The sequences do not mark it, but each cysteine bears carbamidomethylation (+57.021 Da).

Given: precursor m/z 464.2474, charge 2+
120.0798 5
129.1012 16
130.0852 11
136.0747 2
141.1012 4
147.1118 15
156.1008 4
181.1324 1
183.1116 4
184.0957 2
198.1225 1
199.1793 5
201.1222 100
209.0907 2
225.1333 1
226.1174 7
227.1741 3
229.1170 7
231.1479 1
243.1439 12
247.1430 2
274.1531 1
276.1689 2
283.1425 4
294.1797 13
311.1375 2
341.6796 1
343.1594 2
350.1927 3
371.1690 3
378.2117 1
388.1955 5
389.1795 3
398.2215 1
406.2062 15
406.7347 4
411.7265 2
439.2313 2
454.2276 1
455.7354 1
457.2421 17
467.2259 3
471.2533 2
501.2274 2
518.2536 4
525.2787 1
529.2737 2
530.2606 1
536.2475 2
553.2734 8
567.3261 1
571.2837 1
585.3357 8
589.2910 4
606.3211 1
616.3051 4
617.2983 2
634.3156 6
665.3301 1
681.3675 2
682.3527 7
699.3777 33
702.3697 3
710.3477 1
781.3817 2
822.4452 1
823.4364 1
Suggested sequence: DINKYFK (0.99)
Modifications: none
Backbone bonds with an ion: 6 of 6
Source protein: Glutamine--tRNA ligase (Fjoh_1012, A5FL79)
Taxon: Flavobacterium johnsoniae
Order taken from the database: none
Fragment annotation:
* 120.0798 = imm F
* 129.1012 = y1-H2O
* 130.0852 = y1-NH3
* 136.0747 = imm Y
* 147.1118 = y1
* 201.1222 = a2
* 229.1170 = b2
* 243.1439 = internal-NK
* 276.1689 = y2-H2O
* 283.1425 = internal-YF-CO
* 294.1797 = y2
* 311.1375 = internal-YF
* 341.6796 = y5-NH3++
* 343.1594 = b3
* 350.1927 = y5++
* 398.2215 = y6-NH3++
* 406.2062 = internal-NKY
* 406.7347 = y6++
* 439.2313 = y3-H2O
* 454.2276 = b4-NH3
* 455.7354 = precursor-NH3++
* 457.2421 = y3
* 471.2533 = b4
* 553.2734 = internal-NKYF
* 567.3261 = y4-H2O
* 585.3357 = y4
* 606.3211 = a5
* 616.3051 = b5-H2O
* 634.3156 = b5
* 682.3527 = y5-NH3
* 699.3777 = y5
* 781.3817 = b6

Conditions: The sample derives from Flavobacterium johnsoniae UW101. Conditions of this sample: strain: UW101; material: soluble fraction; extract: SDS-PAGE gel bands, trypsin digest. Digestion was done with trypsin. Note that the instrument was Orbitrap Fusion Lumos.